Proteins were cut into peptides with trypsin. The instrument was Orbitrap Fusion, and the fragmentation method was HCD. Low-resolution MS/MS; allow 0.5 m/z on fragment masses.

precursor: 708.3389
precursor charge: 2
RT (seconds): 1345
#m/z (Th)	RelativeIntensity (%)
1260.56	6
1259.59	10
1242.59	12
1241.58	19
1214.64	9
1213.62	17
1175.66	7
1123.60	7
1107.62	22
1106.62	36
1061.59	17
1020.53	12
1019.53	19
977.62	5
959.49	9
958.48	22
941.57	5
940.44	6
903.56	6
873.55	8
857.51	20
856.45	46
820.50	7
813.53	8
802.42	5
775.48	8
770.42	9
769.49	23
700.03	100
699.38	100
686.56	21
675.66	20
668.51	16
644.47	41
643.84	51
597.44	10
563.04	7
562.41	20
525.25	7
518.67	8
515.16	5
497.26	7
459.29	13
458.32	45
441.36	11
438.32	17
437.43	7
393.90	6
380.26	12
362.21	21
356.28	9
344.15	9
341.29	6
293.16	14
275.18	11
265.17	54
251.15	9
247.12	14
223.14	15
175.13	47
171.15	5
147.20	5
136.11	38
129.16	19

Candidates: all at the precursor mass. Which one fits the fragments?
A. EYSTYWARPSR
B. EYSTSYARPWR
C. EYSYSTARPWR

EYSYSTARPWR, choice C. Matched ions (b and y): 10 for A, 11 for B and 14 for C.

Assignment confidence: 99%
Assigned peaks:
| m/z | ion |
|---|---|
| 699.38 | p-H2O++ |
| 265.17 | a2 |
| 643.84 | y10++ |
| 175.13 | y1 |
| 856.45 | y7-NH3 |
| 458.32 | y3 |
| 136.11 | Y immonium |
| 769.49 | y6-NH3 |
| 958.48 | b8 |
| 362.21 | b3-H2O |
| 857.51 | y7-NH3 iso1 |
| 562.41 | y9++ |
| 1241.58 | b10 |
| 1019.53 | y8-NH3 |
| 1213.62 | a10 |
| 293.16 | b2 |
| 459.29 | y3 iso1 |
| 380.26 | b3 |
| 1242.59 | b10 iso1 |
| 1020.53 | y8-NH3 iso1 |
| 275.18 | b2-H2O |
| 441.36 | y3-NH3 |
| 597.44 | y4-NH3 |
| 344.15 | y2-NH3 |
| 770.42 | y6-NH3 iso1 |
| 959.49 | b8 iso1 |
| 873.55 | y7 |
| 518.67 | y8++ |
| 1123.60 | y9 |
| 525.25 | b4-H2O |
| 437.43 | y7++ |
| 940.44 | b8-H2O |
| 393.90 | y6++ |
| 515.16 | a4 |
| 802.42 | b7 |